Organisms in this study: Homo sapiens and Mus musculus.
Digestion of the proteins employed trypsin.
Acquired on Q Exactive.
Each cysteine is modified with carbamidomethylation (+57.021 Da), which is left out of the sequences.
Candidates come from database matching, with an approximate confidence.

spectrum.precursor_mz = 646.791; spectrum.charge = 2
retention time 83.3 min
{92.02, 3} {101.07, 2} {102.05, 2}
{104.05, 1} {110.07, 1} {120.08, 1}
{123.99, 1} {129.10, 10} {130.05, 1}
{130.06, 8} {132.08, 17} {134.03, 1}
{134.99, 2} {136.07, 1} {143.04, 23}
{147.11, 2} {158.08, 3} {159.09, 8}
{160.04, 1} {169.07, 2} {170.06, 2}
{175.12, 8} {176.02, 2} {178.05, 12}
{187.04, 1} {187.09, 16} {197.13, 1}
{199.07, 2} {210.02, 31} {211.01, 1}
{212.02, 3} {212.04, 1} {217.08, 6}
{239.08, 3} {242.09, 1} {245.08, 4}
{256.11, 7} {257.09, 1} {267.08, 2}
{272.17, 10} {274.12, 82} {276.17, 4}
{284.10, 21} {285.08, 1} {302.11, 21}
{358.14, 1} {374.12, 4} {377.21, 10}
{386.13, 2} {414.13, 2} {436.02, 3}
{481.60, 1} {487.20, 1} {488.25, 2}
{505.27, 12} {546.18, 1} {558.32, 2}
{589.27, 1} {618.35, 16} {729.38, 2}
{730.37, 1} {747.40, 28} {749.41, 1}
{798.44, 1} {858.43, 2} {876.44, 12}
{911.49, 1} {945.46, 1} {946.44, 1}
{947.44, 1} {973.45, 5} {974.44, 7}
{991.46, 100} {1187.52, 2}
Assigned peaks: 175.12 (y1); 276.17 (y2); 377.21 (y3); 505.27 (y4); 618.35 (y5); 747.40 (y6); 876.44 (y7); 991.46 (y8); 302.11 (b2); 546.18 (b4); 729.38 (y6-H2O); 730.37 (y6-NH3); 858.43 (y7-H2O); 973.45 (y8-H2O); 974.44 (y8-NH3); 284.10 (b2-H2O); 274.12 (a2); 217.08 (internal N(+0.98)E-CO); 245.08 (internal N(+0.98)E); 374.12 (internal N(+0.98)EE); 487.20 (internal N(+0.98)EEL); 101.07 (immonium Q); 102.05 (immonium E); 159.09 (immonium W)
Sequence: DWN(+0.98)EELQTTR (confidence 99%)
Modifications: deamidation on N3; Calculated monoisotopic mass: 1291.5681 Da; Intensity explained: 64%; Observed mass: 1291.567 Da; Order taken from the database: D1-W2